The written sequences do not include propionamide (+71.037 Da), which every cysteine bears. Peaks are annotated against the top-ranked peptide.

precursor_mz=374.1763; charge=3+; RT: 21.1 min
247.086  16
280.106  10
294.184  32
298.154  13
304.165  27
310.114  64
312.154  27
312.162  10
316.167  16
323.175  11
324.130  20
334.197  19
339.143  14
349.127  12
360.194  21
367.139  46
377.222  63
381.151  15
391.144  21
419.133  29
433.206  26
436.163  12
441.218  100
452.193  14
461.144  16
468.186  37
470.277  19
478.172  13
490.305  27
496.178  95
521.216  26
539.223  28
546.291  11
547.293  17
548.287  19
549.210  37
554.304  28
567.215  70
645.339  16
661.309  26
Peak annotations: 294.184 y2+ +FK, 441.218 y3+ +M(ox), 554.304 y4+ +I, 310.114 b3+ +DGH, 367.139 b4+ +G, 496.178 b5+ +E, 567.215 b6+ +A, 377.222 y3-CH4SO+, 490.305 y4-CH4SO+, 349.127 b4-H2O+, 478.172 b5-H2O+, 549.210 b6-H2O+, 339.143 a4+, 468.186 a5+, 539.223 a6+, 324.130 internal HGE, 381.151 internal GHGE
Match: DGHGEAIM(ox)FK
Confidence: 99%
Modified residues: oxidation on M8; Monoisotopic mass: 1119.5019 Da; Precursor error: +4.6 ppm; Intensity explained: 62%; From protein: Protein-arginine deiminase type-2 (PADI2, Q9Y2J8); Protein positions: 507-516; Species: Homo sapiens; Measured neutral mass: 1119.507 Da

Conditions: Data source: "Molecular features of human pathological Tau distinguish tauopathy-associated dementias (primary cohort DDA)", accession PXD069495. The sample was prepared from Homo sapiens. Recorded for this sample: material: cerebral cortex; clinical group: Alzheimer disease; extract: sarkosyl-insoluble fraction. Proteolysis was carried out with trypsin. Instrument of acquisition: timsTOF Pro.